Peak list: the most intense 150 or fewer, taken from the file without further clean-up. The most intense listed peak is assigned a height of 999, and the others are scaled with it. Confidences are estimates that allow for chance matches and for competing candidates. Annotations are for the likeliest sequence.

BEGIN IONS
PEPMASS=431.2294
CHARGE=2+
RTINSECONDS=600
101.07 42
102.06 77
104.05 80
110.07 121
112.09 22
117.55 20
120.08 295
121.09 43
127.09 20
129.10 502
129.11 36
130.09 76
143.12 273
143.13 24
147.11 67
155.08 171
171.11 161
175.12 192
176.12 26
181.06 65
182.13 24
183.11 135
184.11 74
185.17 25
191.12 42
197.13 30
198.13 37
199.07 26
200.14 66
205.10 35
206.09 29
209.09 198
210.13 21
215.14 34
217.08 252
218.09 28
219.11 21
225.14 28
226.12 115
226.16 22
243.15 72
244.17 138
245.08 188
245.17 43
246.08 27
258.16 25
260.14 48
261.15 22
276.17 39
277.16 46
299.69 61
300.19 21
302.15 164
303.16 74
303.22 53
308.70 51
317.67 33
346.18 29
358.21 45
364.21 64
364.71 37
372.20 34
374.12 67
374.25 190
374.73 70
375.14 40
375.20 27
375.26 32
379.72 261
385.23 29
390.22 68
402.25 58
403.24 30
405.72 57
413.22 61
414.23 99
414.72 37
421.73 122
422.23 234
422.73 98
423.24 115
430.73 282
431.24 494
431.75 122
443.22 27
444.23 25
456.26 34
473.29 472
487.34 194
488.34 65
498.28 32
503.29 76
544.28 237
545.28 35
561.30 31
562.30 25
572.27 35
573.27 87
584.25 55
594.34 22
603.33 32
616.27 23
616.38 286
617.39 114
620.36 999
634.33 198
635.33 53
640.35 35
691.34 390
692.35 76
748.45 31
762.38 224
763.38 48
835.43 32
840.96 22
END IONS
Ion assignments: immonium E at 102.06 | immonium F at 120.08 | immonium F isotope at 121.09 | y1-H2O at 129.10 | y1-NH3 at 130.09 | a2 at 143.12 | y1 at 147.11 | b2 at 171.11 | y2-H2O at 226.16 | y2 at 244.17 | y2 isotope at 245.17 | y6(2+) at 346.18 | y3 at 358.21 | b4 at 375.20 | prec-H2O(2+) at 422.23 | prec-H2O(2+) isotope at 422.73 | y5 at 544.28 | y5 isotope at 545.28 | y6 at 691.34 | y6 isotope at 692.35 | y7 at 762.38 | y7 isotope at 763.38
Proposed sequence: VAFGENPK (confidence 0.99)
PTMs: none
Molecular formula: C39H60N10O12
Theoretical neutral mass: 860.4392 Da
Precursor error: +5.8 ppm
Explained intensity: 27%
Bonds covered: 7 of 7
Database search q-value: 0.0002
Protein match: Amidohydrolase (DEACI_0623, A0A8S0WMQ7)
Residues: 155-162

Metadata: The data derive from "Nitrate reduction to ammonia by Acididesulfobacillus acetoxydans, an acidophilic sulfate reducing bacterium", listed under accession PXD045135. Sampled organism(s): Acididesulfobacillus acetoxydans. Recorded for this sample: strain: DSM 29876; material: cells; medium: anoxic basal medium with glycerol and yeast extract; time: mid-exponential phase; treatment: nitrate as electron acceptor (20 mM nitrate). Protease used: trypsin. Tandem mass spectra were obtained on Orbitrap Exploris 480 by means of HCD fragmentation.